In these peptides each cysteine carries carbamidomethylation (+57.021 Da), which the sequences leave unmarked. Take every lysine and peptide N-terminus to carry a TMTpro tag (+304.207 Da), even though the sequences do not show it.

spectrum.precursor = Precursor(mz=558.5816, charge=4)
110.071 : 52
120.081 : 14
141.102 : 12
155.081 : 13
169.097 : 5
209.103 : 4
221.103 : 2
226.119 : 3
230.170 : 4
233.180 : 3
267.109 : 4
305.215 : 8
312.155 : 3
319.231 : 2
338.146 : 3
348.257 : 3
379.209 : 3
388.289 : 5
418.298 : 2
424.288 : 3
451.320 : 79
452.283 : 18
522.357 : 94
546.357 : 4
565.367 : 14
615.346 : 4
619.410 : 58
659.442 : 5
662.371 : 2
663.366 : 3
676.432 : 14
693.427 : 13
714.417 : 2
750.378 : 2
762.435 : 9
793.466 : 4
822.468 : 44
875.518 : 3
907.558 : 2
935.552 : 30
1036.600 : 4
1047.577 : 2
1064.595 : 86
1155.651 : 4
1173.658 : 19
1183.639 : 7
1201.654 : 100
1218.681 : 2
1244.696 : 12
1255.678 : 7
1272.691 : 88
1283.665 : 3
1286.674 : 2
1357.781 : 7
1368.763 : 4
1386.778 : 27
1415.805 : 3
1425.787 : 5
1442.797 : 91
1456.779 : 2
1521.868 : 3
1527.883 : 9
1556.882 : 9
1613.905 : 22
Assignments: 451.320 [y_1+ +K]; 522.357 [y_2+ +A]; 619.410 [y_3+ +P]; 676.432 [y_4+ +G]; 452.283 [b_1+ +F]; 565.367 [b_2+ +I]; 693.427 [b_3+ +Q]; 822.468 [b_4+ +E]; 935.552 [b_5+ +I]; 1064.595 [b_6+ +E]; 1201.654 [b_7+ +H]; 1272.691 [b_8+ +A]; 1442.797 [b_10+ +LG]; 1521.868 [y_12-NH3+]; 1047.577 [b_6-NH3+]; 1183.639 [b_7-H2O+]; 424.288 [a_1+]; 907.558 [a_5+]; 1036.600 [a_6+]; 1173.658 [a_7+]; 1244.696 [a_8+]; 141.102 [internal PA-CO]; 155.081 [internal GP]; 169.097 [internal PA]; 209.103 [internal HA]; 226.119 [internal GPA]; 267.109 [internal EH]; 338.146 [internal EHA]; 379.209 [internal HALG]; 110.071 [imm(H)]; 120.081 [imm(F)]; 305.215 [intact tag]
Peptide: FIQEIEHALGLGPAK (high, 99%)
Modifications: only the fixed ones | Monoisotopic mass: 2230.2971 Da | Intensity explained: 84% | Cleavages seen: 13 of 14 | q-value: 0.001 | Organism: Rattus norvegicus | Residues the ladder does not order: L9-G10

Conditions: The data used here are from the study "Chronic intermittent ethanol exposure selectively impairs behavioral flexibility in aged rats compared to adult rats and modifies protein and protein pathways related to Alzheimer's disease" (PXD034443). The specimen is from Rattus norvegicus. Conditions of this sample: material: hippocampus; time: aged (70 weeks old at start); tmt mix: ethanol gavage and water gavage rats; fraction: 13. Digestion was done with trypsin. Data were collected on Q Exactive HF.